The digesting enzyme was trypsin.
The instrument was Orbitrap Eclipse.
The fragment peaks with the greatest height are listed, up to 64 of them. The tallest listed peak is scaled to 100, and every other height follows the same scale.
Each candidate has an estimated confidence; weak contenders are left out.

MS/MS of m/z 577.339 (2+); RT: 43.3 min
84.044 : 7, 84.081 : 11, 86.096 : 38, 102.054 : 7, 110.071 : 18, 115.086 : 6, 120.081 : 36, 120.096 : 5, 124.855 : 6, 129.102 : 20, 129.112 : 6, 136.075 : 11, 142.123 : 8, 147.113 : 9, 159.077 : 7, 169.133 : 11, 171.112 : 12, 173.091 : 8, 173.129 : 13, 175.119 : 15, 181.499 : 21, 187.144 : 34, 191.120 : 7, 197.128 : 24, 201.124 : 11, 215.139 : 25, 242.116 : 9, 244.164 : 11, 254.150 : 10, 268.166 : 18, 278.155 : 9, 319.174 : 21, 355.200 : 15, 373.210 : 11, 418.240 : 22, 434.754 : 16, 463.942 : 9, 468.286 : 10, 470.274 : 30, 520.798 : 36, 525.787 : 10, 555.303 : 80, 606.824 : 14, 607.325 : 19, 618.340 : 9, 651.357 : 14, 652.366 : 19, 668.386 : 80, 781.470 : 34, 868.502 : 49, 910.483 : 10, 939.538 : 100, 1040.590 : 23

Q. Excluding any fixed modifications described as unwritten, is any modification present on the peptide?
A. No, none.

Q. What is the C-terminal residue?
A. R (arginine).

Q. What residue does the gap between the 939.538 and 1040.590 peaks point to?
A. Between the peaks lies a gap of 101.052, matching threonine (T), for which the residue mass is 101.048.

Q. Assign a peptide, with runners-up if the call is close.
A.
1. LTASLLHVGSR (99%)

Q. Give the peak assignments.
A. 86.10 imm(L/I), 110.07 imm(H), 159.08 int. AS, 173.09 int. TA, 173.13 int. SL-CO, 175.12 y1, 187.14 a2, 197.13 b2-H2O, 201.12 int. SL, 215.14 b2, 268.17 b3-H2O, 278.16 y5 2+, 319.17 y3, 355.20 b4-H2O, 373.21 b4, 418.24 y4, 434.75 y8 2+, 468.29 b5-H2O, 470.27 y9 2+, 520.80 y10 2+, 555.30 y5, 651.36 y6-NH3, 668.39 y6, 781.47 y7, 868.50 y8, 939.54 y9, 1040.59 y10